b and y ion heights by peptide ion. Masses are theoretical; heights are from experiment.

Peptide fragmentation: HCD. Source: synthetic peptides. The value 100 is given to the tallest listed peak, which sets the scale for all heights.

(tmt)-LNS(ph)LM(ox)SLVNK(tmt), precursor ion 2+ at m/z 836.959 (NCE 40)
(343.254,95%) [b1]
(376.276,70%) [y1]
(457.297,67%) [b2]
(490.319,100%) [y2]
(525.315,4%) [y7++]
(589.387,51%) [y3]
(702.471,34%) [y4]
(789.503,36%) [y5]
(1049.623,3%) [y7]

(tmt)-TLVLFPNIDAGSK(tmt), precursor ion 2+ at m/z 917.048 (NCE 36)
(331.218,33%) [b1]
(376.276,14%) [y1]
(444.302,62%) [b2]
(463.308,9%) [y2]
(515.790,3%) [y8++]
(520.329,21%) [y3]
(543.370,99%) [b3]
(589.324,2%) [y9++]
(591.366,60%) [y4]
(656.454,100%) [b4]
(706.393,20%) [y5]
(803.523,53%) [b5]
(819.477,8%) [y6]
(933.520,7%) [y7]
(1014.619,4%) [b7]
(1030.573,95%) [y8]
(1127.703,2%) [b8]
(1177.641,33%) [y9]
(1242.729,7%) [b9]
(1290.725,21%) [y10]
(1313.767,1%) [b10]
(1389.794,8%) [y11]
(1502.878,4%) [y12]

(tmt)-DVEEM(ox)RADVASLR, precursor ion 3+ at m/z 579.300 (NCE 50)
(175.119,100%) [y1]
(288.203,10%) [y2]
(345.197,82%) [b1]
(375.235,10%) [y3]
(444.266,50%) [b2]
(446.272,24%) [y4]
(545.341,61%) [y5]
(573.308,61%) [b3]
(660.367,16%) [y6]
(702.351,35%) [b4]
(731.405,20%) [y7]

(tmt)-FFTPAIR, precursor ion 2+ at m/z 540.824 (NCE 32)
(175.119,100%) [y1]
(288.203,3%) [y2]
(352.708,6%) [y6++]
(377.239,29%) [b1]
(456.293,15%) [y4]
(524.307,22%) [b2]
(557.341,10%) [y5]
(625.355,59%) [b3]
(704.409,39%) [y6]
(793.445,95%) [b5]
(906.529,33%) [b6]

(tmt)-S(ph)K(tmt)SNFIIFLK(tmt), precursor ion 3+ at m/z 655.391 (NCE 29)
(376.276,42%) [y1]
(377.717,7%) [b2++]
(397.169,9%) [b1]
(421.233,5%) [b3++]
(478.254,19%) [b4++]
(489.360,35%) [y2]
(551.789,40%) [b5++]
(605.873,14%) [y8++]
(608.331,100%) [b6++]
(636.428,73%) [y3]
(664.873,78%) [b7++]
(738.407,28%) [b8++]
(749.512,68%) [y4]
(784.502,10%) [y9++]
(794.949,9%) [b9++]
(862.596,14%) [y5]
(1009.665,8%) [y6]
(1123.708,3%) [y7]

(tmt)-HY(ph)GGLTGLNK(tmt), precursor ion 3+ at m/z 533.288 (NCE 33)
(245.663,2%) [y2++]
(302.205,4%) [y3++]
(305.633,2%) [b2++]
(330.716,1%) [y4++]
(334.144,9%) [b3++]
(362.654,44%) [b4++]
(367.229,6%) [b1]
(376.276,28%) [y1]
(381.240,6%) [y5++]
(419.197,22%) [b5++]
(469.720,12%) [b6++]
(490.319,100%) [y2]
(498.231,47%) [b7++]
(554.773,2%) [b8++]
(603.403,14%) [y3]
(610.259,3%) [b2]
(660.424,37%) [y4]
(667.280,3%) [b3]
(724.302,19%) [b4]
(761.472,11%) [y5]
(837.386,14%) [b5]
(995.455,3%) [b7]

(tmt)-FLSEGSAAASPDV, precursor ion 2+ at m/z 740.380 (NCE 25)
(233.113,5%) [y2]
(330.166,100%) [y3]
(417.198,26%) [y4]
(488.235,3%) [y5]
(490.323,2%) [b2]
(559.272,1%) [y6]
(706.397,3%) [b4]
(763.419,2%) [b5]
(850.451,4%) [b6]
(921.488,11%) [b7]
(992.525,16%) [b8]
(1063.562,29%) [b9]
(1150.594,63%) [b10]

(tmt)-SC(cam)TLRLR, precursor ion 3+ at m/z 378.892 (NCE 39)
(175.119,100%) [y1]
(222.656,1%) [y3++]
(279.198,7%) [y4++]
(288.203,40%) [y2]
(317.202,29%) [b1]
(329.722,5%) [y5++]
(409.737,12%) [y6++]
(424.237,17%) [b5++]
(444.304,1%) [y3]
(477.233,36%) [b2]
(557.388,2%) [y4]
(578.281,22%) [b3]
(658.436,2%) [y5]
(691.365,4%) [b4]
(818.466,2%) [y6]

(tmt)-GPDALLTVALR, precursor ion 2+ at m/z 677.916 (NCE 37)
(175.119,69%) [y1]
(287.192,33%) [b1]
(288.203,7%) [y2]
(359.240,7%) [y3]
(384.244,2%) [b2]
(458.309,6%) [y4]
(499.271,96%) [b3]
(534.824,2%) [y10++]
(559.356,8%) [y5]
(570.308,25%) [b4]
(672.440,11%) [y6]
(683.393,50%) [b5]
(785.524,10%) [y7]
(796.477,33%) [b6]
(856.561,100%) [y8]
(897.524,31%) [b7]
(971.588,6%) [y9]
(996.593,16%) [b8]
(1067.630,30%) [b9]
(1068.641,42%) [y10]
(1180.714,20%) [b10]

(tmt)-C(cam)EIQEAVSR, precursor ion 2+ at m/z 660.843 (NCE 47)
(175.119,68%) [y1]
(262.151,17%) [y2]
(361.219,7%) [y3]
(390.201,39%) [b1]
(432.257,34%) [y4]
(519.243,100%) [b2]
(561.299,7%) [y5]
(632.328,52%) [b3]
(689.358,6%) [y6]
(760.386,38%) [b4]
(802.442,11%) [y7]
(889.429,29%) [b5]
(931.484,5%) [y8]
(960.466,8%) [b6]